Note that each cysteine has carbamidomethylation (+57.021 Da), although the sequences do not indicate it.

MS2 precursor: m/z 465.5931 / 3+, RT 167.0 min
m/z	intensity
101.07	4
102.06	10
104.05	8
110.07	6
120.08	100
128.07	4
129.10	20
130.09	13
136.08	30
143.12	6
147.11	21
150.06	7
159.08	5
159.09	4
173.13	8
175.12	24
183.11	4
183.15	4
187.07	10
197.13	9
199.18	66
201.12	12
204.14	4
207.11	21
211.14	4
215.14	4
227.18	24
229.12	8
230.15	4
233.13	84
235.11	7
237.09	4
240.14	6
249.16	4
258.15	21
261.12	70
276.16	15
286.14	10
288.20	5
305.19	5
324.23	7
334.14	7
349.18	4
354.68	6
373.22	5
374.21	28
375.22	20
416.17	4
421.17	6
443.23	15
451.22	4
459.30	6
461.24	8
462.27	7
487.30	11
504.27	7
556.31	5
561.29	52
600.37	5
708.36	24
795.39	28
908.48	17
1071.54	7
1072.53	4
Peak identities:
147.11,y1 +K
276.16,y2 +E
375.22,y3 +V
504.27,y4 +E
561.29,y5 +G
708.36,y6 +F
354.68,y6(2+)
795.39,y7 +S
908.48,y8 +L
1071.54,y9 +Y
227.18,b2 +II
324.23,b3 +P
487.30,b4 +Y
600.37,b5 +L
129.10,y1-H2O
130.09,y1-NH3
258.15,y2-H2O
199.18,a2
459.30,a4
159.08,int. GE-CO
173.13,int. LS-CO
183.11,int. LS-H2O
183.15,int. IP-CO
187.07,int. GE
201.12,int. LS
207.11,int. SF-CO
211.14,int. IP
229.12,int. EV
233.13,int. PY-CO
235.11,int. SF
261.12,int. PY
286.14,int. GEV
334.14,int. FGE
374.21,int. IPY
421.17,int. SFGE
461.24,int. PYLS
102.06,immonium E
120.08,immonium F
136.08,immonium Y
Plausible peptides:
1) IIPYLSFGEVEK	0.99
Theoretical neutral mass: 1393.7493 Da
Backbone bonds with an ion: 10 of 11
Protein match: E3 ubiquitin-protein ligase UBR4 (UBR4, Q5T4S7)
Order not shown by the fragments: none

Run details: Sample source (organism): Homo sapiens. Recorded for this sample: material: colorectal tissue, microdissected cells (FFPE); clinical group: cancer. The proteins had been digested by trypsin. Ions fragmented via HCD.